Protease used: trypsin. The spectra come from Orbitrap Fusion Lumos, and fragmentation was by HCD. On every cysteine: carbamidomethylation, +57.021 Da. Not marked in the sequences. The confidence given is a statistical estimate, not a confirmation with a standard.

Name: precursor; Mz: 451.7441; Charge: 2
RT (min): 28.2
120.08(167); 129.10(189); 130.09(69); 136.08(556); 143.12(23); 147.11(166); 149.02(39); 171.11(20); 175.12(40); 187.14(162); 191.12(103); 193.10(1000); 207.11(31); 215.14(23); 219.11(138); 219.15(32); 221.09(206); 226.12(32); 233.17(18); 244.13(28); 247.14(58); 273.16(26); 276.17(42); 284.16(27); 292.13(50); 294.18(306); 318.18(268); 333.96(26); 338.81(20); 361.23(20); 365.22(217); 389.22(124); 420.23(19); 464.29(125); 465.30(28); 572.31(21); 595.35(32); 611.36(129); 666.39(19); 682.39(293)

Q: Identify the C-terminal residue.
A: The residue is lysine (K).

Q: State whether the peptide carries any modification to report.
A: The answer is no.

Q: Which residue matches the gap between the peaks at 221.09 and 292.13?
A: Taking the difference yields 71.04, in agreement with alanine (A), residue mass 71.04.

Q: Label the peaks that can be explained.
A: 120.08 -> imm(F); 129.10 -> y(1)-H2O; 130.09 -> y(1)-NH3; 136.08 -> imm(Y); 143.12 -> int. VA-CO; 147.11 -> y(1); 171.11 -> int. VA; 191.12 -> int. AF-CO; 193.10 -> a(2); 219.11 -> int. AF; 219.15 -> int. FV-CO; 221.09 -> b(2); 247.14 -> int. FV; 276.17 -> y(2)-H2O; 292.13 -> b(3); 294.18 -> y(2); 318.18 -> int. AFV; 365.22 -> y(3); 389.22 -> int. AFVA; 464.29 -> y(4); 611.36 -> y(5); 682.39 -> y(6)

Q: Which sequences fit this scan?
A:
* GYAFVAFK (0.99)

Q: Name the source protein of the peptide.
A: Heterogeneous nuclear ribonucleoprotein Q (LIF2, Q9ASP6), residues 158 to 165; the same sequence is also encoded elsewhere (other genes: 3).